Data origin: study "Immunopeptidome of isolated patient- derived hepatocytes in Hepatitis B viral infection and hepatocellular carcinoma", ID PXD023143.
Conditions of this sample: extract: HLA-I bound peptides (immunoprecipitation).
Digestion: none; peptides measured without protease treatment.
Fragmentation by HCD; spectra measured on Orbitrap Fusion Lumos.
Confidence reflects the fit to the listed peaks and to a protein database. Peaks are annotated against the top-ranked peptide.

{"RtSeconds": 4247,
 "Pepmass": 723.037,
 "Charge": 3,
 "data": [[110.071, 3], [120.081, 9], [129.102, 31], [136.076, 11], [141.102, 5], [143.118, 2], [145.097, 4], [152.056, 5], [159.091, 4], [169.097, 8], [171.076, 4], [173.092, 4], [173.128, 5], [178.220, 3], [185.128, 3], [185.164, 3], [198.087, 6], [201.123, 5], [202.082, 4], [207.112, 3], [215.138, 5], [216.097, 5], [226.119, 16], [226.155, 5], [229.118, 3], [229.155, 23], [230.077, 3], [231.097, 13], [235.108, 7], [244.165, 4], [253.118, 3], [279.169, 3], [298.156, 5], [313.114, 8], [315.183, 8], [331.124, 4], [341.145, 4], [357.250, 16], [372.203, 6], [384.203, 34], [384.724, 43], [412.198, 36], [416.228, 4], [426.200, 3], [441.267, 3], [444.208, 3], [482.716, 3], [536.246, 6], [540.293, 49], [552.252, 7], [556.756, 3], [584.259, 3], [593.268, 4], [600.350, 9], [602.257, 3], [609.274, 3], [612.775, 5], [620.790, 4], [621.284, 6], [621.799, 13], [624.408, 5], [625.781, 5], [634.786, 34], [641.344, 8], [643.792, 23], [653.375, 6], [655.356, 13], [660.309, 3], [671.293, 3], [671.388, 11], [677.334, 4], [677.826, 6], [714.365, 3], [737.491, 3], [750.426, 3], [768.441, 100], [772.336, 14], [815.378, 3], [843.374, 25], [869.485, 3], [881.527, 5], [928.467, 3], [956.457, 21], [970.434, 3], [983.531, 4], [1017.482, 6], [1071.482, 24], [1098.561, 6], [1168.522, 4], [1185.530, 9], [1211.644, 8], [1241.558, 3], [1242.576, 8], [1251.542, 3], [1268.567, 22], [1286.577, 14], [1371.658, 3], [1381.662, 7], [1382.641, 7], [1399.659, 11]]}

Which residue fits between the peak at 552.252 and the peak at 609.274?
The separation is 57.022, consistent with glycine (G) at residue mass 57.021.

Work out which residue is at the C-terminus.
Leucine or isoleucine [L/I].

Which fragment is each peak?
110.071 Imm-H, 136.076 Imm-Y, 141.102 int. PA-CO, 145.097 a2, 159.091 Imm-W, 169.097 int. PA, 173.092 b2, 185.128 int. AL, 198.087 int. NT-H2O, 201.123 int. LD-CO, 202.082 int. DN-CO, 207.112 int. YA-CO, 215.138 int. TL, 216.097 int. NT, 226.119 int. PAG, 226.155 int. KP, 229.118 int. LD, 229.155 y2, 230.077 int. DN, 235.108 int. YA, 313.114 int. DNT-H2O, 315.183 int. WK, 331.124 int. DNT, 357.250 y3, 372.203 int. GWK, 384.724 y7^2, 412.198 int. PAGW, 441.267 y8^2, 444.208 int. LDNT, 536.246 b10^2, 540.293 y10-NH3^2, 552.252 b5, 584.259 b11-H2O^2, 593.268 b11^2, 600.350 y5, 609.274 b6, 634.786 b12-H2O^2, 643.792 b12^2, 671.388 y6, 768.441 y7, 772.336 b7, 815.378 a8, 843.374 b8, 881.527 y8, 928.467 a9, 956.457 b9, 1071.482 b10, 1185.530 b11, 1211.644 y11, 1268.567 b12-H2O, 1286.577 b12, 1371.658 a13, 1381.662 b13-H2O, 1382.641 b13-NH3, 1399.659 b13

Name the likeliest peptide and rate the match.
TAQNHGYALDNTLPAGWKPL
Estimated probability: 99%

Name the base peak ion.
m/z 768.441 = y7; the last 7 residues (PAGWKPL), charge 1+.